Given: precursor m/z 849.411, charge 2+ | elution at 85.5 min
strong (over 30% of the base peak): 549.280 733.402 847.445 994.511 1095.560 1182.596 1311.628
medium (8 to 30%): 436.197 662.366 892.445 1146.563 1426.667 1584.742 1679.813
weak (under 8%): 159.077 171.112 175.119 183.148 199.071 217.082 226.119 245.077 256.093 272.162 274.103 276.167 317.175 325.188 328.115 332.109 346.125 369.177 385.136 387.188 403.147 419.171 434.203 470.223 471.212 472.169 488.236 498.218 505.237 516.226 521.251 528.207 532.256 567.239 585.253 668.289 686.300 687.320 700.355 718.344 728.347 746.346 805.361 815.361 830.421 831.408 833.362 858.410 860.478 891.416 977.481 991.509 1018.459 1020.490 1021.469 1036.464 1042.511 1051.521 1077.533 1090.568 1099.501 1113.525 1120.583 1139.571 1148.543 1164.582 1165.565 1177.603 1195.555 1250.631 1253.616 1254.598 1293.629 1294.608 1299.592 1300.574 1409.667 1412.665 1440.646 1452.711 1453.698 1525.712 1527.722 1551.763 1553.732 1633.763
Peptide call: LGTDESTFNAILC(cam)TR 99%
Mods: carbamidomethylation on C13
Molecular formula: C71H116N20O26S
Monoisotopic mass: 1696.8090 Da
Intensity explained: 79%
Bond coverage: 14 of 14
Precursor neutral mass: 1696.807 Da
Order taken from the database: none
Fragment assignments: 159.077 -> internal GT, 171.112 -> b2, 175.119 -> y1, 199.071 -> internal TD-H2O, 217.082 -> internal TD, 245.077 -> internal DE, 256.093 -> internal GTD-H2O, 272.162 -> b3, 274.103 -> internal GTD, 276.167 -> y2, 328.115 -> internal TDE-H2O, 332.109 -> internal DES, 346.125 -> internal TDE, 369.177 -> b4-H2O, 387.188 -> b4, 403.147 -> internal GTDE, 419.171 -> y3-NH3, 434.203 -> internal TFNA, 436.197 -> y3, 488.236 -> a5, 498.218 -> b5-H2O, 516.226 -> b5, 532.256 -> y4-NH3, 549.280 -> y4, 585.253 -> b6-H2O, 662.366 -> y5, 686.300 -> b7-H2O, 733.402 -> y6, 830.421 -> y7-NH3, 833.362 -> b8-H2O, 847.445 -> y7, 977.481 -> y8-NH3, 994.511 -> y8, 1018.459 -> b10-H2O, 1036.464 -> b10, 1095.560 -> y9, 1164.582 -> y10-H2O, 1165.565 -> y10-NH3, 1182.596 -> y10, 1293.629 -> y11-H2O, 1294.608 -> y11-NH3, 1311.628 -> y11, 1426.667 -> y12, 1527.722 -> y13, 1584.742 -> y14

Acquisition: Experimental condition: organism: Cuerna striata; material: spermatostyles (pooled from several males); extract: SDS-PAGE gel slice, in-gel tryptic digest; fraction: gel slice 3. Proteolysis was carried out with trypsin. For these measurements the instrument was Orbitrap Fusion Lumos.